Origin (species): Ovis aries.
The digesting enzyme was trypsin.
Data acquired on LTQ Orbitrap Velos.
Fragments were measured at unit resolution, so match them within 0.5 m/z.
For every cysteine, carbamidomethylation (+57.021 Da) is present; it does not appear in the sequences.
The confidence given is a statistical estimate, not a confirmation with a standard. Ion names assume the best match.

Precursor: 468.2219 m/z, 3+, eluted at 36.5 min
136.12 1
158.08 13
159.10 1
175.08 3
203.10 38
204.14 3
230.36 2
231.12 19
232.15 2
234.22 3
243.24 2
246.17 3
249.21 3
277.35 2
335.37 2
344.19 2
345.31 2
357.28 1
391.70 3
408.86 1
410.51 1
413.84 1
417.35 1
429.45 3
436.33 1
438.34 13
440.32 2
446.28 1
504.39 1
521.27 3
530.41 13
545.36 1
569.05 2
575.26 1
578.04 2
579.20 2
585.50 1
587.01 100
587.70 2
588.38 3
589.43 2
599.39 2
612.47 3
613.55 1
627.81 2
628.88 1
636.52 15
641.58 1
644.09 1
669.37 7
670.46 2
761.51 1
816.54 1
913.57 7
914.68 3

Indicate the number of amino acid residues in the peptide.
Number of residues: 13.

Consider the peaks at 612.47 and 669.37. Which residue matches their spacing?
The distance between the peaks is 56.90, which fits the residue mass of glycine (G), 57.02.

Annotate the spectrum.
175.08	y1 +R
246.17	y2 +A
440.32	y4 +GH
612.47	y6 +GD
669.37	y7 +G
335.37	y7^2+
530.41	y10^2+ +ENF
587.01	y11^2+ +L
391.70	y11^3+
636.52	y12^2+ +V
231.12	b2 +MV
579.20	b11^2+
158.08	y1-NH3
521.27	y10-H2O^2+
203.10	a2
613.55	y6 isotope
670.46	y7 isotope

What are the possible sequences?
- MVLENFGGDGHAR, 0.99

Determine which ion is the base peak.
That peak, m/z 587.01, is y11^2+: the last 11 residues (LENFGGDGHAR), charge 2+.

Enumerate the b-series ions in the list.
b2 and b11.